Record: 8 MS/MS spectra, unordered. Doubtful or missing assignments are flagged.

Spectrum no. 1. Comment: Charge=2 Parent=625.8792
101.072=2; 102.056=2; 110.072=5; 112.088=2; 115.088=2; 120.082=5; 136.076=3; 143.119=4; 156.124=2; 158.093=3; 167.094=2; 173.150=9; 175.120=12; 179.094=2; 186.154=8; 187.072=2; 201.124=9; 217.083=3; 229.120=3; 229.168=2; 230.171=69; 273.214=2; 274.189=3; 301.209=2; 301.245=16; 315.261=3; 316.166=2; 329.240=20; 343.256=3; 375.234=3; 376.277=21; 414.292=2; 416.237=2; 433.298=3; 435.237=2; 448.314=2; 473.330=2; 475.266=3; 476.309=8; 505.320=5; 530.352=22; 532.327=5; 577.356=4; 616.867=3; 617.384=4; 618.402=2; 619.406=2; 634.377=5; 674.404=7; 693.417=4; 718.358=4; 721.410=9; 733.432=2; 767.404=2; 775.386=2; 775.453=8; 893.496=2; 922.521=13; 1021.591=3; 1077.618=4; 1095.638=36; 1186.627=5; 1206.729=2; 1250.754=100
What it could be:
1. [TMT6plex]-VFTGSPGK[TMT6plex], high
Species: Cupriavidus necator
Order not shown by the fragments: none
Peaks accounted for:
101.072=2 = n/a; 102.056=2 = n/a; 110.072=5 = n/a; 112.088=2 = n/a; 115.088=2 = n/a; 120.082=5 = imm(F); 136.076=3 = n/a; 143.119=4 = n/a; 156.124=2 = n/a; 158.093=3 = n/a; 167.094=2 = n/a; 173.150=9 = n/a; 175.120=12 = n/a; 179.094=2 = n/a; 186.154=8 = n/a; 187.072=2 = n/a; 201.124=9 = n/a; 217.083=3 = n/a; 229.120=3 = n/a; 229.168=2 = n/a; 230.171=69 = tag ion; 273.214=2 = n/a; 274.189=3 = n/a; 301.209=2 = n/a; 301.245=16 = a1; 315.261=3 = n/a; 316.166=2 = n/a; 329.240=20 = b1; 343.256=3 = n/a; 375.234=3 = n/a; 376.277=21 = y1; 414.292=2 = n/a; 416.237=2 = n/a; 433.298=3 = y2; 435.237=2 = n/a; 448.314=2 = a2; 473.330=2 = n/a; 475.266=3 = n/a; 476.309=8 = b2; 505.320=5 = n/a; 530.352=22 = y3; 532.327=5 = n/a; 577.356=4 = b3; 616.867=3 = n/a; 617.384=4 = y4; 618.402=2 = n/a; 619.406=2 = n/a; 634.377=5 = b4; 674.404=7 = y5; 693.417=4 = a5; 718.358=4 = n/a; 721.410=9 = b5; 733.432=2 = n/a; 767.404=2 = n/a; 775.386=2 = n/a; 775.453=8 = y6; 893.496=2 = n/a; 922.521=13 = y7; 1021.591=3 = n/a; 1077.618=4 = n/a; 1095.638=36 = n/a; 1186.627=5 = n/a; 1206.729=2 = n/a; 1250.754=100 = precursor

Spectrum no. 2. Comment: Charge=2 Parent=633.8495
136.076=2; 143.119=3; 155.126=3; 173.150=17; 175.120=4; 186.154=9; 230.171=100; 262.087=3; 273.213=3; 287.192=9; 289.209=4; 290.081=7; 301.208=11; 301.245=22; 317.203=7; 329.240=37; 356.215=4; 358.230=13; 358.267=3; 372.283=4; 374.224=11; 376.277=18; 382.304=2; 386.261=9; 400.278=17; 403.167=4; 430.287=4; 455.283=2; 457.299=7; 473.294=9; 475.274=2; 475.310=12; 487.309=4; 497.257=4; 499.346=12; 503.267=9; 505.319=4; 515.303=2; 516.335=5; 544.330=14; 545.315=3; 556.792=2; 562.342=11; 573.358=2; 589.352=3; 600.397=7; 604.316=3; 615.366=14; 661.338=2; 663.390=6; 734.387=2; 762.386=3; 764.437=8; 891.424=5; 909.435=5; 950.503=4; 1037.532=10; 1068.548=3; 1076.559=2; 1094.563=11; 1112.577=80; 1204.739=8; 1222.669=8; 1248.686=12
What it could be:
1. [TMT6plex]-SGETGTEK[TMT6plex], fairly high
Species: Cupriavidus necator
Order not shown by the fragments: none
Peaks accounted for:
136.076=2 = n/a; 143.119=3 = n/a; 155.126=3 = n/a; 173.150=17 = n/a; 175.120=4 = n/a; 186.154=9 = n/a; 230.171=100 = tag ion; 262.087=3 = n/a; 273.213=3 = n/a; 287.192=9 = n/a; 289.209=4 = a1; 290.081=7 = n/a; 301.208=11 = n/a; 301.245=22 = n/a; 317.203=7 = b1; 329.240=37 = n/a; 356.215=4 = b2-H2O; 358.230=13 = n/a; 358.267=3 = y1-H2O; 372.283=4 = n/a; 374.224=11 = b2; 376.277=18 = y1; 382.304=2 = n/a; 386.261=9 = n/a; 400.278=17 = n/a; 403.167=4 = n/a; 430.287=4 = n/a; 455.283=2 = n/a; 457.299=7 = n/a; 473.294=9 = n/a; 475.274=2 = a3; 475.310=12 = n/a; 487.309=4 = y2-H2O; 497.257=4 = n/a; 499.346=12 = n/a; 503.267=9 = b3; 505.319=4 = y2; 515.303=2 = n/a; 516.335=5 = n/a; 544.330=14 = n/a; 545.315=3 = n/a; 556.792=2 = n/a; 562.342=11 = n/a; 573.358=2 = n/a; 589.352=3 = n/a; 600.397=7 = n/a; 604.316=3 = b4; 615.366=14 = n/a; 661.338=2 = b5; 663.390=6 = y4; 734.387=2 = a6; 762.386=3 = b6; 764.437=8 = y5; 891.424=5 = b7; 909.435=5 = n/a; 950.503=4 = y7; 1037.532=10 = n/a; 1068.548=3 = n/a; 1076.559=2 = n/a; 1094.563=11 = n/a; 1112.577=80 = n/a; 1204.739=8 = n/a; 1222.669=8 = n/a; 1248.686=12 = n/a

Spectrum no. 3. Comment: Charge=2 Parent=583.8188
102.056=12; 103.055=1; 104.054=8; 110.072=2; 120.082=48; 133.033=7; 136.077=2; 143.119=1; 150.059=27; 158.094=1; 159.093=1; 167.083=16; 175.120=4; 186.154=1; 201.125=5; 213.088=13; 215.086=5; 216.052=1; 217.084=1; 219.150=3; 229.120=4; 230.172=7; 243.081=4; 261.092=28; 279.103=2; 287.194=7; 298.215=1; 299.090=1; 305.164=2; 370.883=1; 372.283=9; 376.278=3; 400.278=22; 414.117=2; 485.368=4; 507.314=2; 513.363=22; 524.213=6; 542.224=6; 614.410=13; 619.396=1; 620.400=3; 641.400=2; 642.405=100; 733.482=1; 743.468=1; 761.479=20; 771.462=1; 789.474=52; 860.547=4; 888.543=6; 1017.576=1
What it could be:
1. [TMT6plex]-GLLEFVEM, high
Species: Cupriavidus necator
Order not shown by the fragments: none
Peaks accounted for:
102.056=12 = imm(E); 103.055=1 = n/a; 104.054=8 = imm(M); 110.072=2 = n/a; 120.082=48 = imm(F); 133.033=7 = n/a; 136.077=2 = n/a; 143.119=1 = n/a; 150.059=27 = y1; 158.094=1 = n/a; 159.093=1 = n/a; 167.083=16 = n/a; 175.120=4 = n/a; 186.154=1 = n/a; 201.125=5 = int VE-CO; 213.088=13 = n/a; 215.086=5 = n/a; 216.052=1 = n/a; 217.084=1 = n/a; 219.150=3 = n/a; 229.120=4 = int VE; 230.172=7 = tag ion; 243.081=4 = n/a; 261.092=28 = y2-H2O; 279.103=2 = y2; 287.194=7 = b1; 298.215=1 = n/a; 299.090=1 = n/a; 305.164=2 = n/a; 370.883=1 = n/a; 372.283=9 = a2; 376.278=3 = n/a; 400.278=22 = b2; 414.117=2 = n/a; 485.368=4 = a3; 507.314=2 = n/a; 513.363=22 = b3; 524.213=6 = n/a; 542.224=6 = n/a; 614.410=13 = a4; 619.396=1 = n/a; 620.400=3 = n/a; 641.400=2 = n/a; 642.405=100 = b4; 733.482=1 = n/a; 743.468=1 = n/a; 761.479=20 = a5; 771.462=1 = b5-H2O; 789.474=52 = b5; 860.547=4 = a6; 888.543=6 = b6; 1017.576=1 = n/a

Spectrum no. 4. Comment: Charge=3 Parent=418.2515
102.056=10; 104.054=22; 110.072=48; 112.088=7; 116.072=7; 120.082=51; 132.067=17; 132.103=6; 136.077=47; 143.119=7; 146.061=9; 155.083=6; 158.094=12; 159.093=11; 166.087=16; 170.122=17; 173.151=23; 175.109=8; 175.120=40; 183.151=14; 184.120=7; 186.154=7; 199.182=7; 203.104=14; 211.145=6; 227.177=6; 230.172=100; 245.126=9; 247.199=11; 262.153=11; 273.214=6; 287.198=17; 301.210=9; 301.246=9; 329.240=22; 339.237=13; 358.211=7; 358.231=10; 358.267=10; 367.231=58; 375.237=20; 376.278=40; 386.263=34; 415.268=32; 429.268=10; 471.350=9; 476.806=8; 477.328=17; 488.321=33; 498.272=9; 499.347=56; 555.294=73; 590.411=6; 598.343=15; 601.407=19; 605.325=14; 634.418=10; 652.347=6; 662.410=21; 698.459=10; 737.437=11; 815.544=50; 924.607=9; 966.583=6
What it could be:
1. [TMT6plex]-HMGPLLLSR, high
Species: Cupriavidus necator
Order not shown by the fragments: none
Peaks accounted for:
102.056=10 = n/a; 104.054=22 = imm(M); 110.072=48 = imm(H); 112.088=7 = imm(R-NH3); 116.072=7 = n/a; 120.082=51 = n/a; 132.067=17 = n/a; 132.103=6 = n/a; 136.077=47 = n/a; 143.119=7 = n/a; 146.061=9 = n/a; 155.083=6 = n/a; 158.094=12 = y1-NH3; 159.093=11 = n/a; 166.087=16 = n/a; 170.122=17 = n/a; 173.151=23 = n/a; 175.109=8 = n/a; 175.120=40 = y1; 183.151=14 = n/a; 184.120=7 = b1(2+); 186.154=7 = n/a; 199.182=7 = n/a; 203.104=14 = n/a; 211.145=6 = n/a; 227.177=6 = n/a; 230.172=100 = tag ion; 245.126=9 = y2-NH3; 247.199=11 = n/a; 262.153=11 = y2; 273.214=6 = n/a; 287.198=17 = n/a; 301.210=9 = y5(2+); 301.246=9 = n/a; 329.240=22 = n/a; 339.237=13 = a1; 358.211=7 = y3-NH3; 358.231=10 = n/a; 358.267=10 = n/a; 367.231=58 = b1; 375.237=20 = y3; 376.278=40 = n/a; 386.263=34 = n/a; 415.268=32 = n/a; 429.268=10 = n/a; 471.350=9 = n/a; 476.806=8 = n/a; 477.328=17 = n/a; 488.321=33 = y4; 498.272=9 = b2; 499.347=56 = n/a; 555.294=73 = b3; 590.411=6 = n/a; 598.343=15 = n/a; 601.407=19 = y5; 605.325=14 = n/a; 634.418=10 = n/a; 652.347=6 = b4; 662.410=21 = n/a; 698.459=10 = y6; 737.437=11 = n/a; 815.544=50 = n/a; 924.607=9 = n/a; 966.583=6 = n/a

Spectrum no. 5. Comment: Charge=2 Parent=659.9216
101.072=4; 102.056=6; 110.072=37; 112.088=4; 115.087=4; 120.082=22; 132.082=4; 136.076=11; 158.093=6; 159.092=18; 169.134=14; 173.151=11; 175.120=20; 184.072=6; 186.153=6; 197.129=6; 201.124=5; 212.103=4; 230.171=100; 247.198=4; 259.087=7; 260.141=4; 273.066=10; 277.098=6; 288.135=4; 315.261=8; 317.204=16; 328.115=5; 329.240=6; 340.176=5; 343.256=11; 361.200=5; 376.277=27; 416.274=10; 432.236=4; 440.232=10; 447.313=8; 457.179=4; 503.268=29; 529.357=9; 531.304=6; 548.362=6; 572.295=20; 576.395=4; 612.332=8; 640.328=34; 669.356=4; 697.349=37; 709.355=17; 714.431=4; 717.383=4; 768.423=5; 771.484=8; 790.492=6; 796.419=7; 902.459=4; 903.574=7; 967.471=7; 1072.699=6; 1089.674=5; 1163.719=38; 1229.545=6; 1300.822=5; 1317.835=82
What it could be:
1. [TMT6plex]-SVLELTAK[TMT6plex], medium
Peaks accounted for:
101.072=4 = n/a; 102.056=6 = imm(E); 110.072=37 = n/a; 112.088=4 = n/a; 115.087=4 = n/a; 120.082=22 = n/a; 132.082=4 = n/a; 136.076=11 = n/a; 158.093=6 = n/a; 159.092=18 = n/a; 169.134=14 = n/a; 173.151=11 = n/a; 175.120=20 = n/a; 184.072=6 = n/a; 186.153=6 = n/a; 197.129=6 = n/a; 201.124=5 = n/a; 212.103=4 = n/a; 230.171=100 = tag ion; 247.198=4 = n/a; 259.087=7 = n/a; 260.141=4 = n/a; 273.066=10 = n/a; 277.098=6 = n/a; 288.135=4 = n/a; 315.261=8 = n/a; 317.204=16 = b1; 328.115=5 = n/a; 329.240=6 = n/a; 340.176=5 = n/a; 343.256=11 = n/a; 361.200=5 = n/a; 376.277=27 = y1; 416.274=10 = b2; 432.236=4 = n/a; 440.232=10 = n/a; 447.313=8 = y2; 457.179=4 = n/a; 503.268=29 = n/a; 529.357=9 = b3; 531.304=6 = n/a; 548.362=6 = y3; 572.295=20 = n/a; 576.395=4 = n/a; 612.332=8 = n/a; 640.328=34 = n/a; 669.356=4 = n/a; 697.349=37 = n/a; 709.355=17 = n/a; 714.431=4 = n/a; 717.383=4 = n/a; 768.423=5 = n/a; 771.484=8 = b5; 790.492=6 = y5; 796.419=7 = n/a; 902.459=4 = n/a; 903.574=7 = y6; 967.471=7 = n/a; 1072.699=6 = n/a; 1089.674=5 = n/a; 1163.719=38 = n/a; 1229.545=6 = n/a; 1300.822=5 = n/a; 1317.835=82 = n/a

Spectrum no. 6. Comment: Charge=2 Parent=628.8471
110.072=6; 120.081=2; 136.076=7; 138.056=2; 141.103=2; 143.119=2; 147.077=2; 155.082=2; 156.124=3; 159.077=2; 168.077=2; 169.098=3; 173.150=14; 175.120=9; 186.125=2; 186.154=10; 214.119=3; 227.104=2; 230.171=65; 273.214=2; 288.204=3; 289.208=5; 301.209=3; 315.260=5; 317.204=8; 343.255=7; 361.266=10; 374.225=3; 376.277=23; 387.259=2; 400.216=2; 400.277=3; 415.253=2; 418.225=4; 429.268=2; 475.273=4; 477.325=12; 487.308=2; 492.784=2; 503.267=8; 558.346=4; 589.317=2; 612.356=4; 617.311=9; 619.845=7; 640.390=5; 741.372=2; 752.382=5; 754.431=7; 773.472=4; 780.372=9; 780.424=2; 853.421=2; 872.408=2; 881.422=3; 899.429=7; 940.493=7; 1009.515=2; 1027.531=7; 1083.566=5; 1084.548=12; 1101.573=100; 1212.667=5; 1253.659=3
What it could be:
1. [TMT6plex]-SGENYTK[TMT6plex], high
Species: Cupriavidus necator
Order not shown by the fragments: none
Peaks accounted for:
110.072=6 = n/a; 120.081=2 = n/a; 136.076=7 = imm(Y); 138.056=2 = n/a; 141.103=2 = n/a; 143.119=2 = n/a; 147.077=2 = n/a; 155.082=2 = n/a; 156.124=3 = n/a; 159.077=2 = n/a; 168.077=2 = n/a; 169.098=3 = n/a; 173.150=14 = n/a; 175.120=9 = n/a; 186.125=2 = n/a; 186.154=10 = n/a; 214.119=3 = n/a; 227.104=2 = n/a; 230.171=65 = tag ion; 273.214=2 = n/a; 288.204=3 = n/a; 289.208=5 = a1; 301.209=3 = n/a; 315.260=5 = n/a; 317.204=8 = b1; 343.255=7 = n/a; 361.266=10 = n/a; 374.225=3 = b2; 376.277=23 = y1; 387.259=2 = n/a; 400.216=2 = n/a; 400.277=3 = n/a; 415.253=2 = n/a; 418.225=4 = n/a; 429.268=2 = n/a; 475.273=4 = a3; 477.325=12 = y2; 487.308=2 = n/a; 492.784=2 = n/a; 503.267=8 = b3; 558.346=4 = n/a; 589.317=2 = a4; 612.356=4 = n/a; 617.311=9 = b4; 619.845=7 = precursor-H2O(2+); 640.390=5 = y3; 741.372=2 = n/a; 752.382=5 = a5; 754.431=7 = y4; 773.472=4 = n/a; 780.372=9 = b5; 780.424=2 = n/a; 853.421=2 = n/a; 872.408=2 = n/a; 881.422=3 = b6; 899.429=7 = n/a; 940.493=7 = y6; 1009.515=2 = n/a; 1027.531=7 = n/a; 1083.566=5 = n/a; 1084.548=12 = n/a; 1101.573=100 = n/a; 1212.667=5 = n/a; 1253.659=3 = n/a

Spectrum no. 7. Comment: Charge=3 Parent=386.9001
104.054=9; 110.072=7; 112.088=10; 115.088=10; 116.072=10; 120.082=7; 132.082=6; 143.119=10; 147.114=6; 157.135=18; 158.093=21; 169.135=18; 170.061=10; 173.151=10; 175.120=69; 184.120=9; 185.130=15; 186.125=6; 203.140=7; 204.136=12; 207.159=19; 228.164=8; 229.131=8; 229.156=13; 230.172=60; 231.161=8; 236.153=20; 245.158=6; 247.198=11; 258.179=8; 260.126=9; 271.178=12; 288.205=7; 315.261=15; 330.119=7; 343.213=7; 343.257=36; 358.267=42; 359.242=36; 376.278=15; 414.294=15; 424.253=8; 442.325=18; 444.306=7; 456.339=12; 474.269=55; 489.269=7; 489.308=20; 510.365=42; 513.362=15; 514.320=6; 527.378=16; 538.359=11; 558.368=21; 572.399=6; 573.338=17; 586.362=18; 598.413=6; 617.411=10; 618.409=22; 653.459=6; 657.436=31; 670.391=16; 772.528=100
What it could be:
1. K[TMT6plex]MPVDAIR, low
2. [TMT6plex]-KMPVDAIR, low
Same sequence; the site is what is uncertain.
Species: Cupriavidus necator
Peaks accounted for, assuming the first:
104.054=9 = imm(M); 110.072=7 = n/a; 112.088=10 = imm(R-NH3); 115.088=10 = n/a; 116.072=10 = n/a; 120.082=7 = n/a; 132.082=6 = n/a; 143.119=10 = n/a; 147.114=6 = n/a; 157.135=18 = n/a; 158.093=21 = y1-NH3; 169.135=18 = n/a; 170.061=10 = n/a; 173.151=10 = n/a; 175.120=69 = y1; 184.120=9 = n/a; 185.130=15 = n/a; 186.125=6 = n/a; 203.140=7 = n/a; 204.136=12 = n/a; 207.159=19 = n/a; 228.164=8 = n/a; 229.131=8 = n/a; 229.156=13 = n/a; 230.172=60 = tag ion; 231.161=8 = n/a; 236.153=20 = b2-H2O(2+); 245.158=6 = b2(2+); 247.198=11 = n/a; 258.179=8 = n/a; 260.126=9 = n/a; 271.178=12 = y2-NH3; 288.205=7 = y2; 315.261=15 = n/a; 330.119=7 = n/a; 343.213=7 = n/a; 343.257=36 = n/a; 358.267=42 = n/a; 359.242=36 = y3; 376.278=15 = n/a; 414.294=15 = n/a; 424.253=8 = n/a; 442.325=18 = n/a; 444.306=7 = n/a; 456.339=12 = n/a; 474.269=55 = y4; 489.269=7 = n/a; 489.308=20 = b2; 510.365=42 = n/a; 513.362=15 = n/a; 514.320=6 = n/a; 527.378=16 = n/a; 538.359=11 = n/a; 558.368=21 = a3; 572.399=6 = n/a; 573.338=17 = y5; 586.362=18 = b3; 598.413=6 = n/a; 617.411=10 = n/a; 618.409=22 = n/a; 653.459=6 = n/a; 657.436=31 = n/a; 670.391=16 = y6; 772.528=100 = n/a

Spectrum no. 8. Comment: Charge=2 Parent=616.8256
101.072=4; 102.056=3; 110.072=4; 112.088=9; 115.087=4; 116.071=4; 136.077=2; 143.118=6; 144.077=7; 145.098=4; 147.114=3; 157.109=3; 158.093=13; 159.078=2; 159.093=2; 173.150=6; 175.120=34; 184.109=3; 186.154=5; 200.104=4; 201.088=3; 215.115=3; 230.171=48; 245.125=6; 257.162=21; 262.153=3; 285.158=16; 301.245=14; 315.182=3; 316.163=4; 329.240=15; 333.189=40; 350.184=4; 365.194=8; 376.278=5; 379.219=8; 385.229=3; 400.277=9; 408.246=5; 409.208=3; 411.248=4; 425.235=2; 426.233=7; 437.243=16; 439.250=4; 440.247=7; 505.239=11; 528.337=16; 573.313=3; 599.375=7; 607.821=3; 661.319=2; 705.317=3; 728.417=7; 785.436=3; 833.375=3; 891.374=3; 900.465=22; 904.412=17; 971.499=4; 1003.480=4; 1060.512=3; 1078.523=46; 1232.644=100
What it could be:
1. [TMT6plex]-VAQAEGDASR, high
Species: Cupriavidus necator
Order not shown by the fragments: none
Peaks accounted for:
101.072=4 = imm(Q); 102.056=3 = imm(E); 110.072=4 = n/a; 112.088=9 = imm(R-NH3); 115.087=4 = n/a; 116.071=4 = n/a; 136.077=2 = n/a; 143.118=6 = n/a; 144.077=7 = n/a; 145.098=4 = n/a; 147.114=3 = n/a; 157.109=3 = y1-H2O; 158.093=13 = y1-NH3; 159.078=2 = n/a; 159.093=2 = n/a; 173.150=6 = n/a; 175.120=34 = y1; 184.109=3 = n/a; 186.154=5 = n/a; 200.104=4 = n/a; 201.088=3 = n/a; 215.115=3 = n/a; 230.171=48 = tag ion; 245.125=6 = y2-NH3; 257.162=21 = n/a; 262.153=3 = y2; 285.158=16 = n/a; 301.245=14 = a1; 315.182=3 = y3-H2O; 316.163=4 = y3-NH3; 329.240=15 = b1; 333.189=40 = y3; 350.184=4 = n/a; 365.194=8 = n/a; 376.278=5 = n/a; 379.219=8 = n/a; 385.229=3 = n/a; 400.277=9 = b2; 408.246=5 = n/a; 409.208=3 = n/a; 411.248=4 = n/a; 425.235=2 = n/a; 426.233=7 = n/a; 437.243=16 = n/a; 439.250=4 = n/a; 440.247=7 = n/a; 505.239=11 = y5; 528.337=16 = b3; 573.313=3 = n/a; 599.375=7 = b4; 607.821=3 = precursor-H2O(2+); 661.319=2 = n/a; 705.317=3 = y7; 728.417=7 = b5; 785.436=3 = b6; 833.375=3 = y8; 891.374=3 = n/a; 900.465=22 = b7; 904.412=17 = y9; 971.499=4 = b8; 1003.480=4 = n/a; 1060.512=3 = n/a; 1078.523=46 = n/a; 1232.644=100 = precursor

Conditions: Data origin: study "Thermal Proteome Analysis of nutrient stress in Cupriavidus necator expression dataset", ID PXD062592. Source species: Cupriavidus necator H16. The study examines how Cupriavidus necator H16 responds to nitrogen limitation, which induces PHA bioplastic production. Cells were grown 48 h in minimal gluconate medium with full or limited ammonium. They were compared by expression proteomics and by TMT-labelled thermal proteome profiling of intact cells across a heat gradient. Proteins were digested with trypsin. Instrument for these spectra: Q Exactive. Peaks come from MaxQuant's processed lists, in which most multiply charged fragments are given as 1+.